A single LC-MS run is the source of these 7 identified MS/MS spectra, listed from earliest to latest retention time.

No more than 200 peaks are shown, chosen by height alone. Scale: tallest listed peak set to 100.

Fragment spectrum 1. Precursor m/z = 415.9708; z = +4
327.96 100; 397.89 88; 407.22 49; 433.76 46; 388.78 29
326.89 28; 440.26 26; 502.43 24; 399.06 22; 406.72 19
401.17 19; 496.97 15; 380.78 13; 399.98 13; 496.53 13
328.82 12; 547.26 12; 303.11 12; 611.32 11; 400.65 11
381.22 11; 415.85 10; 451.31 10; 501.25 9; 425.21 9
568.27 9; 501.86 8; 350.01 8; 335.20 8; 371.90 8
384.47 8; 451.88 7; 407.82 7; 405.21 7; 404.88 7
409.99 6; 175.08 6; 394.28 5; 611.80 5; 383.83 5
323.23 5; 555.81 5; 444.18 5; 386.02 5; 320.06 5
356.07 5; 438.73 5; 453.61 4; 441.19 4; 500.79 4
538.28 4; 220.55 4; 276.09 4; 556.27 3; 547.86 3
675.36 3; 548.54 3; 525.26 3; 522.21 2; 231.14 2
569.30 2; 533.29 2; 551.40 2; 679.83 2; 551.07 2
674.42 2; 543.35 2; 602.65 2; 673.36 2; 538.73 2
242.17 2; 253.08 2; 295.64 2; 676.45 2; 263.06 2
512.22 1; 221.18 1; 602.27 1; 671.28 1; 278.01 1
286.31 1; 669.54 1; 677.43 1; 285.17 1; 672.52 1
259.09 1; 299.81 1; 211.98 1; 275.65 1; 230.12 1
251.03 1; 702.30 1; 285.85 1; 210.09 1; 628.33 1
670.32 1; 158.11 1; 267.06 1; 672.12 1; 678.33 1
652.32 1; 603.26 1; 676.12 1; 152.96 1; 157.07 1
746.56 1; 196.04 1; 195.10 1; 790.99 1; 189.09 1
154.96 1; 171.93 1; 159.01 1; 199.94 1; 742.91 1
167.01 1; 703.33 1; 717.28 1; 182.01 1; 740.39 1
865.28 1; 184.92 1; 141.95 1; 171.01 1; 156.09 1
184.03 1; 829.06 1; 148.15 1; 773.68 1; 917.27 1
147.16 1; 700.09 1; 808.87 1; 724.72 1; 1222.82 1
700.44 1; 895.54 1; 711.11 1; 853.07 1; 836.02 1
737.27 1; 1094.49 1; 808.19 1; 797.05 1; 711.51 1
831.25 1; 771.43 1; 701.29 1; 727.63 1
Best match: [TMTpro]-RVTGNC[Carbamidomethyl]TQHQR
Match probability: 0.98
Also possible: n/a
Formula: C60[13C]7H114N24[15N]2O21S; Bond coverage: 7 of 10
Fragment assignments: 440.26 -> y3; 401.17 -> y10^3+; 496.97 -> b6^2+; 547.26 -> b7^2+; 303.11 -> y2; 611.32 -> b8^2+; 568.27 -> y4; 335.20 -> y5^2+; 175.08 -> y1; 441.19 -> y3 isotope; 500.79 -> y8^2+; 231.14 -> b1^2+; 569.30 -> y4 isotope; 679.83 -> b9^2+

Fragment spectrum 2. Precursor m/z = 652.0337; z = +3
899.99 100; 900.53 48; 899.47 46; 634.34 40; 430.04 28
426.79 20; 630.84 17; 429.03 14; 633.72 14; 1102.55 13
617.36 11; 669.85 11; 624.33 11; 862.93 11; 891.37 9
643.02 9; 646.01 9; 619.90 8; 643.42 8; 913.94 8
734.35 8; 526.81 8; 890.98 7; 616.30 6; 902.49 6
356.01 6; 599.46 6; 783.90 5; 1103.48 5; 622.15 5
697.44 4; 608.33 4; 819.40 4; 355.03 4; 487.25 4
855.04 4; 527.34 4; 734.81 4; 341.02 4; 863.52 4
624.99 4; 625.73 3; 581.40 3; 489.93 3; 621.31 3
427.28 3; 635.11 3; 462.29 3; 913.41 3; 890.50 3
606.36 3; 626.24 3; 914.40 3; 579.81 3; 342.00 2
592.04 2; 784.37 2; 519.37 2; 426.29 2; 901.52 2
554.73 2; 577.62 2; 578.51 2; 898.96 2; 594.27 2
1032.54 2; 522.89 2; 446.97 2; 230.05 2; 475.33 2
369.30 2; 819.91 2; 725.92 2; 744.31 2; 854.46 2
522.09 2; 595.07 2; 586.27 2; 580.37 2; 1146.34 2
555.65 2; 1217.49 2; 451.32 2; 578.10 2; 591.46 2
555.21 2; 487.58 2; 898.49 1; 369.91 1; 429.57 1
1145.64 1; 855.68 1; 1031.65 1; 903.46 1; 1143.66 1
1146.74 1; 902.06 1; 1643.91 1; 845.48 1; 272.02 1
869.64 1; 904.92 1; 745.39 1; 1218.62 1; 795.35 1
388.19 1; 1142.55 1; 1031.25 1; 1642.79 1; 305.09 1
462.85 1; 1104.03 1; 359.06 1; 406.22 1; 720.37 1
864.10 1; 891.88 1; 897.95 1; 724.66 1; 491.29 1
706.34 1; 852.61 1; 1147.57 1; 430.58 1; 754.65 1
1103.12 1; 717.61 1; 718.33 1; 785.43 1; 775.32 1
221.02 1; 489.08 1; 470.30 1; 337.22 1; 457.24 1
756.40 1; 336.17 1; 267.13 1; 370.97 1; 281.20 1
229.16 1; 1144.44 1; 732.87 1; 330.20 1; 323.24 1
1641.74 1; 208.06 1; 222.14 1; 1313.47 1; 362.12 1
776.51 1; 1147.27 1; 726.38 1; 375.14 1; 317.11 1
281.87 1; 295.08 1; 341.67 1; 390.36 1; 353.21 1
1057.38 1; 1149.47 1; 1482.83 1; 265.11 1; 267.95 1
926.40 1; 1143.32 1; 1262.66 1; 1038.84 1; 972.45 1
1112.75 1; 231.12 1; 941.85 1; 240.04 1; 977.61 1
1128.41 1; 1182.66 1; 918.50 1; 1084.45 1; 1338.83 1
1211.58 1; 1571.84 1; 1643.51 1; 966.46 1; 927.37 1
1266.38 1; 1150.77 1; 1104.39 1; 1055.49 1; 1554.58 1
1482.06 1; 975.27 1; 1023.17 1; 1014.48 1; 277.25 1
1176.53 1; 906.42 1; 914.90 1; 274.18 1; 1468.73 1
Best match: [TMTpro]-K[TMTpro]DAEGTQEVAAAR
Match probability: 0.90
Also possible: n/a
Formula: C70[13C]14H142N20[15N]4O28; Bond coverage: 9 of 12
Fragment assignments: 426.79 -> b2^2+; 1102.55 -> y11; 669.85 -> b7^2+; 646.01 -> prec-H2O^3+; 734.35 -> b8^2+; 526.81 -> b4^2+; 616.30 -> y6; 902.49 -> y9; 783.90 -> b9^2+; 819.40 -> b10^2+; 487.25 -> y5; 855.04 -> b11^2+; 462.29 -> b3^2+; 890.50 -> b12^2+; 903.46 -> y9 isotope

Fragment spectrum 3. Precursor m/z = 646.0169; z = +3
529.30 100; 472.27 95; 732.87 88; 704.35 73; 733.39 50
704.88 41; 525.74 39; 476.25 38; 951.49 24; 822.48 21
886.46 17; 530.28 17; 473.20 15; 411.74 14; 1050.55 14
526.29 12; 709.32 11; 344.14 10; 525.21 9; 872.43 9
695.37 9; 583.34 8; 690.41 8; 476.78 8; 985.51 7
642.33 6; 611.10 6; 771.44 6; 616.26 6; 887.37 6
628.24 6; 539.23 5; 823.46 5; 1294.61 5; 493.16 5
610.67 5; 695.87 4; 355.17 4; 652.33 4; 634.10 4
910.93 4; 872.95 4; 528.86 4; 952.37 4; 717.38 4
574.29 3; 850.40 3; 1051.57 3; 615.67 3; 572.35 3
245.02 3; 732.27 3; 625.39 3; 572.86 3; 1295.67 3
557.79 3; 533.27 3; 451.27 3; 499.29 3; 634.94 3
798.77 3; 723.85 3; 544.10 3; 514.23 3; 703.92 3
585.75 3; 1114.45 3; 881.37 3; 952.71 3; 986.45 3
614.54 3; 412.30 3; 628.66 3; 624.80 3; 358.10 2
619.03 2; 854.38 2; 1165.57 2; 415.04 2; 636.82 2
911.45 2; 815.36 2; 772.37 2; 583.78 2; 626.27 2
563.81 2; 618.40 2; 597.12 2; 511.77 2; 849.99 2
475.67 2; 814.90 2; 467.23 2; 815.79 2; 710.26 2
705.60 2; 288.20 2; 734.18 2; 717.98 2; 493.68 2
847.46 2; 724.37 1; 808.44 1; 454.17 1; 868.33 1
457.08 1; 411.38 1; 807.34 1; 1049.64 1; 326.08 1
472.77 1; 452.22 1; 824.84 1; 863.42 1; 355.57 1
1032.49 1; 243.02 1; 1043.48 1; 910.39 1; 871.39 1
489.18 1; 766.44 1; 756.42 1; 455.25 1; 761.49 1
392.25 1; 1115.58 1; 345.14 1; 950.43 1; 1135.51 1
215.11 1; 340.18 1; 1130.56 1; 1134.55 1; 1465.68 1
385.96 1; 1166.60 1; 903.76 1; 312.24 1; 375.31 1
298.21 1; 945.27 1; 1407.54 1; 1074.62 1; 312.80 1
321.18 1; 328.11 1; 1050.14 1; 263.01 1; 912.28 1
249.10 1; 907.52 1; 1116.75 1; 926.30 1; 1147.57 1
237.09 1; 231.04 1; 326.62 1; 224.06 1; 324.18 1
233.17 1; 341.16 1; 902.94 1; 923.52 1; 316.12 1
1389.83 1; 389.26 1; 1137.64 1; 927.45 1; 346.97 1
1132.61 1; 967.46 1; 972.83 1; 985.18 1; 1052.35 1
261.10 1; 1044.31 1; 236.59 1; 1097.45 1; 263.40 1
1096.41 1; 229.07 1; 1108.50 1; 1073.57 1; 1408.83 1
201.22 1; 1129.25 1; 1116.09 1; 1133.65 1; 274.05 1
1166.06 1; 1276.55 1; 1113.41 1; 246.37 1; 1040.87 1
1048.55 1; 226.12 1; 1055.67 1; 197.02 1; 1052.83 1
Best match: [TMTpro]-SM[Oxidation]LGLEVDEIGPSLR
Match probability: 0.99
Also possible: n/a
Formula: C77[13C]7H143N19[15N]2O28S; Bond coverage: 10 of 14
Fragment assignments: 529.30 -> y5; 472.27 -> y4; 732.87 -> b11^2+; 704.35 -> b10^2+; 525.74 -> b7^2+; 476.25 -> b6^2+; 951.49 -> b6; 822.48 -> b5; 886.46 -> y8; 530.28 -> y5 isotope; 411.74 -> b5^2+; 1050.55 -> b7; 709.32 -> b4; 872.43 -> b14-H2O^2+; 695.37 -> b10-H2O^2+; 583.34 -> b8^2+; 985.51 -> y9; 642.33 -> y6; 771.44 -> y7; 887.37 -> y8 isotope; 539.23 -> b2; 823.46 -> b5 isotope; 1294.61 -> b9; 652.33 -> b3; 952.37 -> b6 isotope; 1051.57 -> b7 isotope; 625.39 -> y6-NH3; 1295.67 -> b9 isotope; 557.79 -> y10^2+; 986.45 -> y9 isotope; 1165.57 -> b8; 710.26 -> b4 isotope

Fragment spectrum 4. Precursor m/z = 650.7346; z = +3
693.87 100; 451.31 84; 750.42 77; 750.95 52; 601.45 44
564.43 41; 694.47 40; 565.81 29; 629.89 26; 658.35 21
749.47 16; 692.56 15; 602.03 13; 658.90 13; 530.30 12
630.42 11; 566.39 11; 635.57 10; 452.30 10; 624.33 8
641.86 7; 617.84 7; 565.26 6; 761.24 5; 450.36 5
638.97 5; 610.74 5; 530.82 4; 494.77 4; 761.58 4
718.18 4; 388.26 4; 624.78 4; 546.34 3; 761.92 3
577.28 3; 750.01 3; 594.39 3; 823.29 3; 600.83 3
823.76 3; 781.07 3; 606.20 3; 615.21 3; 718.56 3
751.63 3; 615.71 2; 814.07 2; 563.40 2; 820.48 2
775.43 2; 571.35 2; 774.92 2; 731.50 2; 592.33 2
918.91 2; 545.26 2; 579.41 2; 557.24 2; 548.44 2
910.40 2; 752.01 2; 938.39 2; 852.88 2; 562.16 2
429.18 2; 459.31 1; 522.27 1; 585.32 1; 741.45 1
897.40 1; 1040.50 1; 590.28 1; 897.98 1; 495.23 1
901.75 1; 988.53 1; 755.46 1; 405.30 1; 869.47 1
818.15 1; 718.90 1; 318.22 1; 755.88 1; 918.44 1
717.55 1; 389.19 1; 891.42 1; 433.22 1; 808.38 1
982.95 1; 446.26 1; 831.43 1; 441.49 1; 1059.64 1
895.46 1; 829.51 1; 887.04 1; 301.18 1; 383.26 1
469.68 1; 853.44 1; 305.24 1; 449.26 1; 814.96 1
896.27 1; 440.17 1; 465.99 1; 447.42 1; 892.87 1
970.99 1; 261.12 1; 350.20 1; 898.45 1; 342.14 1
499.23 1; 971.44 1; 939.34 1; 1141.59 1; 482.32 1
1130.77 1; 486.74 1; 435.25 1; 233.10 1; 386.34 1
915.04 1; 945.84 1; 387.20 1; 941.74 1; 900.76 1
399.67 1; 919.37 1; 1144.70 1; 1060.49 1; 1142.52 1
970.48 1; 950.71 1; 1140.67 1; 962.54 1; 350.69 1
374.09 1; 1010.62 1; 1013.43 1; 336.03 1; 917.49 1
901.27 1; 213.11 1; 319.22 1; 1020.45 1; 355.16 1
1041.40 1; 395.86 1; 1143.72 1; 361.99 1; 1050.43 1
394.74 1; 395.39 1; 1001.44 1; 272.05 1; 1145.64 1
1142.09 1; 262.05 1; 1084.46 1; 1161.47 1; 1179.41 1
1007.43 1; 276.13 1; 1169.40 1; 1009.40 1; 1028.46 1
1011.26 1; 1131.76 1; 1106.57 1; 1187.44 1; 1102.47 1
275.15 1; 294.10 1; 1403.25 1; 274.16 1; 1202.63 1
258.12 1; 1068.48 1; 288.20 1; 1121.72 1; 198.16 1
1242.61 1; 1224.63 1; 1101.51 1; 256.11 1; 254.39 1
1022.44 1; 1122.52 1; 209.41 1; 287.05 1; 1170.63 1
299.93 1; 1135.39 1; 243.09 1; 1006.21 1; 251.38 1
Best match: [TMTpro]-ASLVLEAAAAGGALK[TMTpro]
Match probability: 0.99
Also possible: n/a
Formula: C75[13C]14H154N18[15N]4O25; Bond coverage: 8 of 14
Fragment assignments: 693.87 -> b13^2+; 451.31 -> y1; 750.42 -> b14^2+; 601.45 -> b10^2+; 564.43 -> y2; 565.81 -> b9^2+; 658.35 -> b12^2+; 749.47 -> y5; 692.56 -> y4; 530.30 -> b8^2+; 635.57 -> y3; 452.30 -> y1 isotope; 565.26 -> y2 isotope; 494.77 -> b7^2+; 546.34 -> y2-H2O; 820.48 -> y6

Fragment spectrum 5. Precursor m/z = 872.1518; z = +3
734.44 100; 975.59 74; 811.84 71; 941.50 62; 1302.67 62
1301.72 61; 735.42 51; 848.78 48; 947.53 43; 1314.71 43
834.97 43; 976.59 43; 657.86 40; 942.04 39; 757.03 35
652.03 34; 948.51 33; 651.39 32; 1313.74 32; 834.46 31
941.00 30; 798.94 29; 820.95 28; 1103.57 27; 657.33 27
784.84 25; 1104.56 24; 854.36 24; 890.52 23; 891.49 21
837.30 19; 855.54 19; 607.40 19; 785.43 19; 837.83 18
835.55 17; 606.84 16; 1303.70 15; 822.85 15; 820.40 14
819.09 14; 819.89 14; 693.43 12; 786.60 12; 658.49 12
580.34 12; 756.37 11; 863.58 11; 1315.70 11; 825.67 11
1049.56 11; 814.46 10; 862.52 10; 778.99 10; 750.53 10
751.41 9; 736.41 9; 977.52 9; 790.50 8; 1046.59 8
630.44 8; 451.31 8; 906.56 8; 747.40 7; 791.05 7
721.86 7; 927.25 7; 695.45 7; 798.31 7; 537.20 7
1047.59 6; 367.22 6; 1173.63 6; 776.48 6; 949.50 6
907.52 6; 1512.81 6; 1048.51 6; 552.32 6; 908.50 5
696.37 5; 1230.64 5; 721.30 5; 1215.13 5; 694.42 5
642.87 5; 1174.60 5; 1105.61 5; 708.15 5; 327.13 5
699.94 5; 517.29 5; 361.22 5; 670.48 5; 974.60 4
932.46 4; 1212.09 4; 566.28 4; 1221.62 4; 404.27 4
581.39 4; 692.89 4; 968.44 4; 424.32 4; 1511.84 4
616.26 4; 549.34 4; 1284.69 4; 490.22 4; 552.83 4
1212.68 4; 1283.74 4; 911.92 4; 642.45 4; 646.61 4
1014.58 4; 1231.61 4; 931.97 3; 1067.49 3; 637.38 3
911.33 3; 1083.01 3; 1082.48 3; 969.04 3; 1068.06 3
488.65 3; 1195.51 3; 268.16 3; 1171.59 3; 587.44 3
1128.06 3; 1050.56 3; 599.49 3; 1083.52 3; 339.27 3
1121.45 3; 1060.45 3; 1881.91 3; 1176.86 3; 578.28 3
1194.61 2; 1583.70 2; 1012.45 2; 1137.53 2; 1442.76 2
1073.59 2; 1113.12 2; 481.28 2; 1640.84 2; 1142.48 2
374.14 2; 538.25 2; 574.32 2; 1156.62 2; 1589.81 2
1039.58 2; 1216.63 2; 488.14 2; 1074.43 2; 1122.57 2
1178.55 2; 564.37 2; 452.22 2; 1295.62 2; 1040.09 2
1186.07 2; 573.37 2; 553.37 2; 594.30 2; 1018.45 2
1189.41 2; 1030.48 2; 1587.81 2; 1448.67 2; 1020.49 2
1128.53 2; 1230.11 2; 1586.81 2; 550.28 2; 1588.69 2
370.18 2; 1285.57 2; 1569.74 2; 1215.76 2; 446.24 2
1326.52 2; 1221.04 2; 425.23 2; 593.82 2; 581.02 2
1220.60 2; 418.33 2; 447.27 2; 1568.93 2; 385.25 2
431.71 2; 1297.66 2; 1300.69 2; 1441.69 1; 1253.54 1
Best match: [TMTpro]-SELLDLPTGAPIGVGGVPFESVR
Match probability: 0.99
Also possible: n/a
Formula: C112[13C]7H193N27[15N]2O36; Bond coverage: 14 of 22
Fragment assignments: 734.44 -> y6; 975.59 -> b6; 941.50 -> b17^2+; 1302.67 -> b10 isotope; 1301.72 -> b10; 735.42 -> y6 isotope; 947.53 -> y9; 834.97 -> b14^2+; 976.59 -> b6 isotope; 657.86 -> y13^2+; 948.51 -> y9 isotope; 651.39 -> b10^2+; 1313.74 -> y13; 1103.57 -> y11; 784.84 -> b13^2+; 890.52 -> y8; 820.40 -> y17^2+; 756.37 -> b12^2+; 825.67 -> b14-H2O^2+; 862.52 -> b5; 1046.59 -> y10; 1173.63 -> b8; 552.32 -> y11^2+; 1230.64 -> b9; 1174.60 -> b8 isotope; 699.94 -> b11^2+; 361.22 -> y3; 692.89 -> y14^2+; 1511.84 -> b12; 490.22 -> y4; 1212.68 -> b9-H2O; 1283.74 -> b10-H2O; 1231.61 -> b9 isotope; 637.38 -> y5; 1216.63 -> y12; 1569.74 -> b13 isotope; 1568.93 -> b13

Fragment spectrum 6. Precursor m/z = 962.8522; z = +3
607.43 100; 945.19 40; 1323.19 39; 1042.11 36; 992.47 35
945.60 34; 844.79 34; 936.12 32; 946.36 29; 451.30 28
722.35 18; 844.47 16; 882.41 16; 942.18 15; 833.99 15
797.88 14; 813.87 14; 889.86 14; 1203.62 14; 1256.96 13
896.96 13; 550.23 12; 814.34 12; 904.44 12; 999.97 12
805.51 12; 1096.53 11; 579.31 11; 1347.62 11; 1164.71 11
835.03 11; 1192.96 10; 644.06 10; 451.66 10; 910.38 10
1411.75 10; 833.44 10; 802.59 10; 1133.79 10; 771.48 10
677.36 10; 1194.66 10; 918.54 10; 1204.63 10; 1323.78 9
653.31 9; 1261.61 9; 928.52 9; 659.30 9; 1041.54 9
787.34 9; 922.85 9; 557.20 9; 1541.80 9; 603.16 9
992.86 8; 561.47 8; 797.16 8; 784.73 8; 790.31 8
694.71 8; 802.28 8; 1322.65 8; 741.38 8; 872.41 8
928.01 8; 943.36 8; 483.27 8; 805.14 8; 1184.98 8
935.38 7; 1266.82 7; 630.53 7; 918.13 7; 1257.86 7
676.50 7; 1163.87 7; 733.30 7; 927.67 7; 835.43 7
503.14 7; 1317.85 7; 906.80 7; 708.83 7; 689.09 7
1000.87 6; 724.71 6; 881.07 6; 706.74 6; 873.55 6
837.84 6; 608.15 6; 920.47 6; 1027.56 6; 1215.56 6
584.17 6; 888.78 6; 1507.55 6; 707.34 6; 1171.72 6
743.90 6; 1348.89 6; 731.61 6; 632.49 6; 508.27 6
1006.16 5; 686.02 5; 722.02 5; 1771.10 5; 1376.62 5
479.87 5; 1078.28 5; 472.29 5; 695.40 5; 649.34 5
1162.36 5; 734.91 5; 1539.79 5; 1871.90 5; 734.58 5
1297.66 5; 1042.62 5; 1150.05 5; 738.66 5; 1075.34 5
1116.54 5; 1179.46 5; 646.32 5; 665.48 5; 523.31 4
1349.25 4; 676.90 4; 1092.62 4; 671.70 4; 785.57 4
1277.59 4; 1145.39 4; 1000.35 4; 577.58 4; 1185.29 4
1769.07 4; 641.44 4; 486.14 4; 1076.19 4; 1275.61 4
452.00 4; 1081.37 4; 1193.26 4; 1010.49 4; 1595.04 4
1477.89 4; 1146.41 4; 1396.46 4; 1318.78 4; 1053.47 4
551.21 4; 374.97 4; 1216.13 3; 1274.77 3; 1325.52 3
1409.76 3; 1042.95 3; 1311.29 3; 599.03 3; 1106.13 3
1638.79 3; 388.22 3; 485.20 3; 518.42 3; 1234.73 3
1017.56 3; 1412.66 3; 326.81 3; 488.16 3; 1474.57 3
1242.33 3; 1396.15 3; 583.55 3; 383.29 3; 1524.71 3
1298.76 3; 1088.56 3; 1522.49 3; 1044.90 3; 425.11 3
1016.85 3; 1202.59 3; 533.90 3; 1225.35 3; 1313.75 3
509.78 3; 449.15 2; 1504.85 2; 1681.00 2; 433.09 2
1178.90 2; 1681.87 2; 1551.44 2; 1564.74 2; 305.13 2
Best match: [TMTpro]-VADVLPVDALLESGWLVEDGESLR
Match probability: 0.90
Also possible: n/a
Formula: C123[13C]7H209N29[15N]2O42; Bond coverage: 10 of 23
Fragment assignments: 945.19 -> y17^2+; 992.47 -> b16^2+; 813.87 -> b13^2+; 1203.62 -> y10; 1256.96 -> b21^2+; 904.44 -> y8; 805.51 -> y7; 1347.62 -> y12; 833.44 -> b14-H2O^2+; 802.59 -> b5; 1204.63 -> y10 isotope; 659.30 -> y6-NH3; 1041.54 -> b17^2+; 787.34 -> y7-H2O; 561.47 -> y5; 1017.56 -> y9

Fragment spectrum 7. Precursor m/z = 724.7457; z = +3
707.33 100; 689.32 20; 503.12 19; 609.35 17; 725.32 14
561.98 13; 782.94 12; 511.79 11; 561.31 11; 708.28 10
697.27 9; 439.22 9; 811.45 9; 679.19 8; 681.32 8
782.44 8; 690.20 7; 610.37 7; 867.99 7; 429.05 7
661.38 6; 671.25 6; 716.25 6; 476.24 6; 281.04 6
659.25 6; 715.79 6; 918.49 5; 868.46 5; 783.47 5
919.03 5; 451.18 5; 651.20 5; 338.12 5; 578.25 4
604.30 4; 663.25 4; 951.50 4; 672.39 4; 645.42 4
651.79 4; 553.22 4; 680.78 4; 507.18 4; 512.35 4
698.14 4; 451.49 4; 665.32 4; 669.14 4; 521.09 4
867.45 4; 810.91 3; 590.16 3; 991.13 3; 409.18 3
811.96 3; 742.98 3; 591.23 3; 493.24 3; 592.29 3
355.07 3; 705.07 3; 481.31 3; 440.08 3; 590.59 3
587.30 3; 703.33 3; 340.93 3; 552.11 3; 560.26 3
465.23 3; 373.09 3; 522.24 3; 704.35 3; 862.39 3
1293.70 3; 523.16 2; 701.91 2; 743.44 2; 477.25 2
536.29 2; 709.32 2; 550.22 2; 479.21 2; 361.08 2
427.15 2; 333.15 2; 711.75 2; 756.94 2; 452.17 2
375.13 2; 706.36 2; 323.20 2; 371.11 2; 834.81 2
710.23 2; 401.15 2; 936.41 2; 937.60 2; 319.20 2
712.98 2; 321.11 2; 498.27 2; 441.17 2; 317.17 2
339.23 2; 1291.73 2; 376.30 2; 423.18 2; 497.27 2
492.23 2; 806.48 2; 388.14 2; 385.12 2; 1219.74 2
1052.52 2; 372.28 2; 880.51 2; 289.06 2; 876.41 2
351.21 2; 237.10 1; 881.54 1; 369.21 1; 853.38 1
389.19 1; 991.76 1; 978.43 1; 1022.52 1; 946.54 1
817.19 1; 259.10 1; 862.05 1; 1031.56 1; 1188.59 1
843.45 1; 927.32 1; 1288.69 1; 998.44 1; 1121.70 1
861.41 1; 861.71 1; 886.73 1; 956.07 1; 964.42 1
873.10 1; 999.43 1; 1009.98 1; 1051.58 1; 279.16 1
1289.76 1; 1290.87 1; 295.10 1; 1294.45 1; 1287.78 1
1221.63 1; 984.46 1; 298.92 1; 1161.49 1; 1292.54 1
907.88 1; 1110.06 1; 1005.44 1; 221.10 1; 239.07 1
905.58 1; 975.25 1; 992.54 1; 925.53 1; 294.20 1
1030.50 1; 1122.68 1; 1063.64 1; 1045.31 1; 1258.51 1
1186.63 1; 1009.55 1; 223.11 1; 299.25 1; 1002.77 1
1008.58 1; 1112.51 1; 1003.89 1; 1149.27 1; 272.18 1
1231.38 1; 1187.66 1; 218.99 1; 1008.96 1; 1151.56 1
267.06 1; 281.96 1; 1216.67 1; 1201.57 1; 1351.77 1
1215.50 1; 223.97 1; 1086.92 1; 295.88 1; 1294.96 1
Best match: [TMTpro]-TITLFAAVDDVLGLTYR
Match probability: 0.90
Also possible: n/a
Formula: C94[13C]7H163N21[15N]2O29; Bond coverage: 7 of 16
Fragment assignments: 609.35 -> y5; 782.94 -> b12^2+; 511.79 -> b7^2+; 561.31 -> b8^2+; 439.22 -> y3; 811.45 -> b13^2+; 610.37 -> y5 isotope; 338.12 -> y2; 951.50 -> b6; 440.08 -> y3 isotope

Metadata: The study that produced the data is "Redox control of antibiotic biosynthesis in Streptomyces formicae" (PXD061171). Derived from Streptomyces formicae. Experimental condition: material: whole-cell biomass; medium: SFM agar; time: 5 days growth. Proteolytic enzyme: trypsin. The instrument in this experiment was Orbitrap Eclipse; ions were fragmented by CID. Fragments were measured at unit resolution, so match them within 0.5 m/z.